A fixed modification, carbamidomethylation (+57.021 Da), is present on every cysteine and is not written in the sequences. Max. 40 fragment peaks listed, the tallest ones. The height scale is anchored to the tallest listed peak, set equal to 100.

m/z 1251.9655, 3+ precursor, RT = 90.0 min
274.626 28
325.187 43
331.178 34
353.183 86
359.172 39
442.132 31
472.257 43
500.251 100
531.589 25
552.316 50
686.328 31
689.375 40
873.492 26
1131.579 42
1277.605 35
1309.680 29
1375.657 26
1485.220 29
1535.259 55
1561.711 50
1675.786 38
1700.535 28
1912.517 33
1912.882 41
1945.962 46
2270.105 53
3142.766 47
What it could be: {"[+27.9949]-IPNFWVTTFVNHPQVSALLGEEDEEALHYLTR": "40%"}
Measured neutral mass: 3752.875 Da
Annotated peaks: 325.187 a3, 353.183 b3, 359.172 int. PNF, 472.257 a4, 500.251 b4, 552.316 y4, 686.328 b5, 689.375 y5, 873.492 y7, 1131.579 y9, 1375.657 y11, 1485.220 y26++, 1561.711 y13, 1945.962 y17, 2270.105 y20

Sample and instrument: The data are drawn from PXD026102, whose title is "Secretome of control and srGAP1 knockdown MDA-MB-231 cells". Source species: Homo sapiens. Conditioned medium collected after 48 h, concentrated and buffer-exchanged, then TCA/acetone precipitated, reduced, alkylated and trypsin digested, with C18 desalting; nanoLC C18 120-min gradient, Q Exactive HF, data-dependent top-20 HCD. The sample: strain: MDA-MB-231; material: conditioned medium (secretome); health: breast cancer; time: 48 h conditioning. Protease for the digest: trypsin. Tandem mass spectra were obtained on Q Exactive HF.